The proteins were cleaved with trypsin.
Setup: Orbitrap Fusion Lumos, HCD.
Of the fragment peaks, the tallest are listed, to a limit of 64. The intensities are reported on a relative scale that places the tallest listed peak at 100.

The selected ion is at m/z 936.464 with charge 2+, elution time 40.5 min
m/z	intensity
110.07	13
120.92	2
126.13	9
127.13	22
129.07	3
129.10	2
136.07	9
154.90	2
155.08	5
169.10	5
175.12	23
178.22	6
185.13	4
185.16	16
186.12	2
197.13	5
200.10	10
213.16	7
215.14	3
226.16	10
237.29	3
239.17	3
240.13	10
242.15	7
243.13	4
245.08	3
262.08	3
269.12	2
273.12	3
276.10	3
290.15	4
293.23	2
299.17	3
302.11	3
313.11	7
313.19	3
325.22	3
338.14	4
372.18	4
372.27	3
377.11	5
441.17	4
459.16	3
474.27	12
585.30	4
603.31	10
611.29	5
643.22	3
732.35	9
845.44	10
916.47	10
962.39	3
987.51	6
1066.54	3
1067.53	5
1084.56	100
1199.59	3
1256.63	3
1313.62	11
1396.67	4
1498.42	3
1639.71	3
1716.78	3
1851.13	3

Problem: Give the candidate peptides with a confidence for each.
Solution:
1. VLAGAM[Oxidation]GGDPAALEELADR | confident

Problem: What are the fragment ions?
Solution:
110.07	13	n/a
120.92	2	n/a
126.13	9	n/a
127.13	22	n/a
129.07	3	AG internal
129.10	2	n/a
136.07	9	n/a
154.90	2	n/a
155.08	5	n/a
169.10	5	PA internal
175.12	23	y1+
178.22	6	n/a
185.13	4	LA internal
185.16	16	a2+
186.12	2	n/a
197.13	5	n/a
200.10	10	AGA internal
213.16	7	b2+
215.14	3	LE-CO internal
226.16	10	n/a
237.29	3	n/a
239.17	3	n/a
240.13	10	PAA internal
242.15	7	LAG internal
243.13	4	LE internal
245.08	3	n/a
262.08	3	M[Oxidation]GG internal
269.12	2	n/a
273.12	3	y2-NH3+
276.10	3	GAM[Oxidation] internal
290.15	4	y2+
293.23	2	n/a
299.17	3	n/a
302.11	3	n/a
313.11	7	n/a
313.19	3	LAGA internal
325.22	3	n/a
338.14	4	n/a
372.18	4	n/a
372.27	3	n/a
377.11	5	M[Oxidation]GGD internal
441.17	4	n/a
459.16	3	n/a
474.27	12	y4+
585.30	4	y5-H2O+
603.31	10	y5+
611.29	5	n/a
643.22	3	n/a
732.35	9	y6+
845.44	10	y7+
916.47	10	y8+
962.39	3	n/a
987.51	6	y9+
1066.54	3	y10-H2O+
1067.53	5	y10-NH3+
1084.56	100	y10+
1199.59	3	y11+
1256.63	3	y12+
1313.62	11	y13+
1396.67	4	y14-CH4SO+
1498.42	3	n/a
1639.71	3	n/a
1716.78	3	n/a
1851.13	3	n/a

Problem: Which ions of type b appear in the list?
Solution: b2.

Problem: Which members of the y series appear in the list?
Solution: y1, y2, y4, y5, y6, y7, y8, y9, y10, y11, y12 and y13.